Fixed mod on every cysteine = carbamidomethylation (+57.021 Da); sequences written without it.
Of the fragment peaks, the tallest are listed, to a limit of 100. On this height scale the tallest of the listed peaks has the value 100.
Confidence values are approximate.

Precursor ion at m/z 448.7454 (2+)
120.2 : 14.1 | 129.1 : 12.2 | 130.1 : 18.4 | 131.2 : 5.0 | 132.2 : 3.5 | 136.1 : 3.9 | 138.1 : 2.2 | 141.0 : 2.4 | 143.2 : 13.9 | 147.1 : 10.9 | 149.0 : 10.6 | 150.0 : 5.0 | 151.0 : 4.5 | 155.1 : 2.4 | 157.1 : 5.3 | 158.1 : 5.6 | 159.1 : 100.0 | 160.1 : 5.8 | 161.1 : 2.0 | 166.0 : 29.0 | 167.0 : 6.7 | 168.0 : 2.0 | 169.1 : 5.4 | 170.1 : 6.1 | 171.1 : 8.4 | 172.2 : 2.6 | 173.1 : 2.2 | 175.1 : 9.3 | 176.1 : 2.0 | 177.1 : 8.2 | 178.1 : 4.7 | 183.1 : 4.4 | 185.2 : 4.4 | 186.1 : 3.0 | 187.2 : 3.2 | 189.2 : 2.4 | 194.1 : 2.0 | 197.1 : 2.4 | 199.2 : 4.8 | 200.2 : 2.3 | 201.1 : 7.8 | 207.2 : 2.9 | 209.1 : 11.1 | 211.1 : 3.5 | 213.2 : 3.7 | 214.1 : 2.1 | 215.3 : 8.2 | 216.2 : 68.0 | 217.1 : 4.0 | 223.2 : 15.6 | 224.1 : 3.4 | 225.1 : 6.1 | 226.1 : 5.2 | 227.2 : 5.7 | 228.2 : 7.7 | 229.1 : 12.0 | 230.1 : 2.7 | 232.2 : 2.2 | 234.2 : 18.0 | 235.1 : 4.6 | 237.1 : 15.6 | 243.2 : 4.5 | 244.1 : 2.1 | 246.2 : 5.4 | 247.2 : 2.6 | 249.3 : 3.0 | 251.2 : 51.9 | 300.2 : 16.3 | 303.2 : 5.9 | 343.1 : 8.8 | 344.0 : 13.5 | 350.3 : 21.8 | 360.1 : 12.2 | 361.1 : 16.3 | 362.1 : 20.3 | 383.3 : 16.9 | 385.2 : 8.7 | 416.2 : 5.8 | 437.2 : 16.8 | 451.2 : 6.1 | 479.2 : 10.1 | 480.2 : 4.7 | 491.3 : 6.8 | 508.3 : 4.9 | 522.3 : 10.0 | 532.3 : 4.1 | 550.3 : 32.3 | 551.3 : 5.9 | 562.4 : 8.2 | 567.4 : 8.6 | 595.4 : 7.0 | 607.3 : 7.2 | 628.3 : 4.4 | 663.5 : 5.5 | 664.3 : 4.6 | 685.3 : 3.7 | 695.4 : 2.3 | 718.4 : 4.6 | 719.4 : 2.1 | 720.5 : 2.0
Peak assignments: y_1 120.2, y_2 177.1, y_3 234.2, b_2 251.2, b_3 350.3, b_4 479.2, b_5 550.3, b_6 663.5, y_2-H2O 159.1, y_3-H2O 216.2, y_7-H2O 628.3, b_5-H2O 532.3, a_2 223.2, a_5 522.3, b_5 isotope 551.3
Top hit: IHVEALGGT
Assignment confidence: 0.99
Molecular formula: C39H65N11O13
Calculated monoisotopic mass: 895.4763 Da
Mass error: -0.1 ppm
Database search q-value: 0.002
Source protein: Adenosylhomocysteinase (ahcY, A4ZHR8)
Residues: 450-458
Protein's organism: Mycolicibacterium smegmatis
Stretches of unproven order: I1-H2

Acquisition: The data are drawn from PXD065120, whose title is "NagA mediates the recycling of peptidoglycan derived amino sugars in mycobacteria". Organism(s): Mycolicibacterium smegmatis. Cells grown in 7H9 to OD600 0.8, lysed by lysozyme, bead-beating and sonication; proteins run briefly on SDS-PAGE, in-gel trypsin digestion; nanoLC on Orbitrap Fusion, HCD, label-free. Sample details: material: whole cells; medium: Middlebrook 7H9; time: mid-exponential phase (OD600 0.8); genotype: wild type. Digested with trypsin. Run on Orbitrap Fusion. Fragment tolerance: 0.5 m/z.